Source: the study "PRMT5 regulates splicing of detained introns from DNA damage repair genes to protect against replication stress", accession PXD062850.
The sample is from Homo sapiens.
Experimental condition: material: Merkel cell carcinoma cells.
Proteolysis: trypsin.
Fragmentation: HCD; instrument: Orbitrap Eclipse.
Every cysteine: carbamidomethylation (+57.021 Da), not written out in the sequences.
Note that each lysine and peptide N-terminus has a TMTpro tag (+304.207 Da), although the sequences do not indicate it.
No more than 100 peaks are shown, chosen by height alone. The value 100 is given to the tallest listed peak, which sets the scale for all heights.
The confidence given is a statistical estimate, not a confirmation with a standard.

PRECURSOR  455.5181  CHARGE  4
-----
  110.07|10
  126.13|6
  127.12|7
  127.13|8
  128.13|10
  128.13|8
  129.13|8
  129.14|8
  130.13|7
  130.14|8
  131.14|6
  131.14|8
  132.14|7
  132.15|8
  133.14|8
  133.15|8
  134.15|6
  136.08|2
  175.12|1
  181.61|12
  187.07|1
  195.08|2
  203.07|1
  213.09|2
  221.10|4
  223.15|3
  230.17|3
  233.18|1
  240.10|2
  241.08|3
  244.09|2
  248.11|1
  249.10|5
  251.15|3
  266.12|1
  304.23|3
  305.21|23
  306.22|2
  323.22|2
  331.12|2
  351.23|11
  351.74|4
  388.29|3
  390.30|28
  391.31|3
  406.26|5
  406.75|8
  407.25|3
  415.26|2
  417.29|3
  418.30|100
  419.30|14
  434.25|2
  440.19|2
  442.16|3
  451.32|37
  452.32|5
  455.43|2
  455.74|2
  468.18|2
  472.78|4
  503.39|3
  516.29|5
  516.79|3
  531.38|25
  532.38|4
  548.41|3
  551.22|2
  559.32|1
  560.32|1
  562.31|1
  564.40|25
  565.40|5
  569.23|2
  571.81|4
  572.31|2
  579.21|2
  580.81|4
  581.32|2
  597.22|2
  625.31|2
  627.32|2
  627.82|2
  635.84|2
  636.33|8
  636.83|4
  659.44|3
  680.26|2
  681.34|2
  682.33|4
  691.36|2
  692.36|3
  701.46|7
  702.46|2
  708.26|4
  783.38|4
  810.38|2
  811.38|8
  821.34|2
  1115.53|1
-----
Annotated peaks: 451.32 [y1 +K], 564.40 [y2 +L], 701.46 [y3 +H], 351.23 [y3++], 415.26 [y4++ +Q], 472.78 [y5++ +D], 516.29 [y6++ +S], 580.81 [y7++ +E], 418.30 [b1 +L], 531.38 [b2 +I], 659.44 [b3 +Q], 406.75 [y4-NH3++], 571.81 [y7-H2O++], 635.84 [y8-H2O++], 636.33 [y8-NH3++], 390.30 [a1], 503.39 [a2], 203.07 [internal-SD], 223.15 [internal-HL-CO], 244.09 [internal-DQ], 251.15 [internal-HL], 266.12 [internal-QH], 331.12 [internal-SDQ], 468.18 [internal-SDQH], 110.07 [imm. H], 305.21 [cleaved tag], 126.13 [reporter ion], 127.12 [reporter ion], 127.13 [reporter ion], 128.13 [reporter ion], 128.13 [reporter ion], 129.13 [reporter ion], 129.14 [reporter ion], 130.13 [reporter ion], 130.14 [reporter ion], 131.14 [reporter ion], 131.14 [reporter ion], 132.14 [reporter ion], 132.15 [reporter ion], 133.14 [reporter ion], 133.15 [reporter ion], 134.15 [reporter ion], 306.22 [cleaved tag M+1], 351.74 [y3++ M+1], 391.31 [a1 M+1], 407.25 [y4-NH3++ M+1], 419.30 [b1 M+1], 452.32 [y1 M+1], 516.79 [y6++ M+1], 532.38 [b2 M+1], 565.40 [y2 M+1], 572.31 [y7-H2O++ M+1], 581.32 [y7++ M+1], 636.83 [y8-NH3++ M+1], 702.46 [y3 M+1]
Suggested sequence: LIQESDQHLK
ID confidence: very strong
Mods: only the fixed ones | Molecular formula: C68[13C]14H137N17[15N]4O24 | Organism: Homo sapiens | Precursor neutral mass: 1818.043 Da